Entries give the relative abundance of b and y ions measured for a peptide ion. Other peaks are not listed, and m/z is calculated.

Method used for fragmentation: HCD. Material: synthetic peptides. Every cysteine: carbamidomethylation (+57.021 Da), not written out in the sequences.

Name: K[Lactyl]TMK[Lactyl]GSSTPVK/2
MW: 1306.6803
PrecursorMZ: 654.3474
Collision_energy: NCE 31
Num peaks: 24
147.113 48 y1
246.181 19 y2
302.171 62 b2
338.187 5 y7(2+)
343.234 64 y3
433.212 35 b3
438.245 5 y8(2+)
444.282 8 y4
483.234 2 b8(2+)
503.766 4 y9(2+)
531.314 10 y5
531.760 3 b9(2+)
554.289 12 y10(2+)
618.346 19 y6
633.328 14 b4
675.367 100 y7
690.349 6 b5
864.413 2 b7
875.483 52 y8
965.461 10 b8
1006.524 100 y9
1062.514 2 b9
1107.571 36 y10
1161.582 1 b10

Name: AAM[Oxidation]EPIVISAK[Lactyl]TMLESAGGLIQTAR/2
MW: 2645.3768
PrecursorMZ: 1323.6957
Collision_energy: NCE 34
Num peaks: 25
143.081 3 b2
175.119 21 y1
246.156 12 y2
290.117 36 b3
347.204 13 y3
419.159 49 b4
475.262 22 y4
516.212 16 b5
588.346 16 y5
629.296 31 b6
728.365 41 b7
758.452 12 y7
815.473 38 y8
841.449 22 b8
886.510 20 y9
928.481 8 b9
973.543 67 y10
1102.585 51 y11
1215.669 44 y12
1346.710 36 y13
1447.757 62 y14
1647.873 43 y15
1718.911 31 y16
1805.943 100 y17
1919.027 43 y18

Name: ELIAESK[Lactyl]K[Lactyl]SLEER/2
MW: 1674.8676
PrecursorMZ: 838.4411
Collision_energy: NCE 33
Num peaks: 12
175.119 76 y1
243.134 100 b2
304.162 32 y2
356.218 18 b3
433.204 24 y3
546.288 12 y4
633.320 47 y5
833.436 42 y6
1033.552 28 y7
1120.584 56 y8
1249.627 16 y9
1320.664 42 y10